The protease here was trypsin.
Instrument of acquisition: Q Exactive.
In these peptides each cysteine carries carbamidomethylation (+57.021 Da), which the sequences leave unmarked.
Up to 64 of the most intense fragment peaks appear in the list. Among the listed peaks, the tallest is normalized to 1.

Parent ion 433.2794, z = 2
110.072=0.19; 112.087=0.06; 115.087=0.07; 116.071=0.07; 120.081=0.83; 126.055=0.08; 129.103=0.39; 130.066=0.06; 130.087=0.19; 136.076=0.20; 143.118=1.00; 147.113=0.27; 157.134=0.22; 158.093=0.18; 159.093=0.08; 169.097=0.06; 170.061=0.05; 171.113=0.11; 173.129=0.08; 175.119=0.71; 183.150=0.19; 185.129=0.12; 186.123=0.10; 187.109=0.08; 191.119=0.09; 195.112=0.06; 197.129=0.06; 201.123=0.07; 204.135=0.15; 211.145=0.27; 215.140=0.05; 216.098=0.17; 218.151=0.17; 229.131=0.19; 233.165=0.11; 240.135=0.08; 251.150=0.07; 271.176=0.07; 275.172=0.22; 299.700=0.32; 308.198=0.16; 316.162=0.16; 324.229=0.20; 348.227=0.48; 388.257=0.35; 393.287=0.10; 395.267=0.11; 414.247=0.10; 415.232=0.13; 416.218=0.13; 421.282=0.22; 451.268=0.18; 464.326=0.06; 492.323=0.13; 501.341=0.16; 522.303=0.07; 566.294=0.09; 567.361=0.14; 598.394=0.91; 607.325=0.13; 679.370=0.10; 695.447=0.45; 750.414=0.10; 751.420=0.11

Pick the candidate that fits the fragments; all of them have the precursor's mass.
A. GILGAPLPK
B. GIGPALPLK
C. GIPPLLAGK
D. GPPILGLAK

It's C: GIPPLLAGK.

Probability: 99%
Fragment ions: a2 at 143.118; y6 at 598.394; y7 2+ at 348.227; y7 at 695.447; y1-H2O at 129.103; y4 at 388.257; y6 2+ at 299.700; y1 at 147.113; y3 at 275.172; int. IPPL at 421.282; int. PLL at 324.229; y1-NH3 at 130.087; y5 at 501.341; int. IPP at 308.198; y2 at 204.135; int. PPLLA at 492.323; int. PLLA at 395.267; b2 at 171.113; y2-H2O at 186.123; y2-NH3 at 187.109